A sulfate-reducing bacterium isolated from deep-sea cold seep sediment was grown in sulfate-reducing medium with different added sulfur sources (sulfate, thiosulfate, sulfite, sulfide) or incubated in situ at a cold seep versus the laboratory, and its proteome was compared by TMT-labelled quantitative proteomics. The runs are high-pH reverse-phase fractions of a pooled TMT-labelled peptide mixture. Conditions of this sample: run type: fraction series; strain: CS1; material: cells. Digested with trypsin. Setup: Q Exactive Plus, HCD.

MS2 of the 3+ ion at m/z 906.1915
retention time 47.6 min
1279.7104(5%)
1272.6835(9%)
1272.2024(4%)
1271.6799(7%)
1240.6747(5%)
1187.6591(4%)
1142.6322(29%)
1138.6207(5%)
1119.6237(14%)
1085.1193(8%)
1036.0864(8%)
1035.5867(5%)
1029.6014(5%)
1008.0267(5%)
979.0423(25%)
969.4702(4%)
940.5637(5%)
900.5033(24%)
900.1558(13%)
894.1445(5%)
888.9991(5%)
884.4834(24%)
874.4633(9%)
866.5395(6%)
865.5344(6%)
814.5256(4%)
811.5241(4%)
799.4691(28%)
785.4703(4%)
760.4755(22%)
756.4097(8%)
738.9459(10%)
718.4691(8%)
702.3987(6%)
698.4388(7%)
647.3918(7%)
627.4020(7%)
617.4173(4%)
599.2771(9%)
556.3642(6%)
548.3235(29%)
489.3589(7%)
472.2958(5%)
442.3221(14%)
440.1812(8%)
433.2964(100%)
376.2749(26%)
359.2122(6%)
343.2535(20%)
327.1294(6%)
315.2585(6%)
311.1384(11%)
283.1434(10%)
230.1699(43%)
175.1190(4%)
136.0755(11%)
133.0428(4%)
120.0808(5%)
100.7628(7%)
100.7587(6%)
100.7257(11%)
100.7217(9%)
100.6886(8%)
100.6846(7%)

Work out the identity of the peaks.
376.27 -> y1 +K(tmt) | 433.30 -> y2 +G | 548.32 -> y3 +N(deam) | 647.39 -> y4 +V | 760.48 -> y5 +I | 1119.62 -> y8 +PFD | 738.95 -> y9^2 +K(tmt) | 889.00 -> y12^2 +NGE | 1187.66 -> y18^2 | 343.25 -> b1 +(tmt)-L | 442.32 -> b2 +V | 556.36 -> b3 +N | 627.40 -> b4 +A | 698.44 -> b5 +A | 811.52 -> b6 +L | 940.56 -> b7 +E | 1240.67 -> b10 +NGE | 799.47 -> b11^2 +K(tmt) | 979.04 -> b14^2 +PFD | 1035.59 -> b15^2 +I | 1085.12 -> b16^2 +V | 1142.63 -> b17^2 +N(deam) | 315.26 -> a1 | 900.50 -> precursor-NH3^3 | 120.08 -> Imm-F | 230.17 -> whole tag | 1036.09 -> b15^2 13C

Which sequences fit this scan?
(tmt)-LVNAALENGEK(tmt)PFDIVN(deam)GK(tmt) (confidence 0.99)

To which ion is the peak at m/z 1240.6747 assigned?
m/z: 1240.6747 | Ion: b10 | Description: the first 10 residues (LVNAALENGE), charge 1+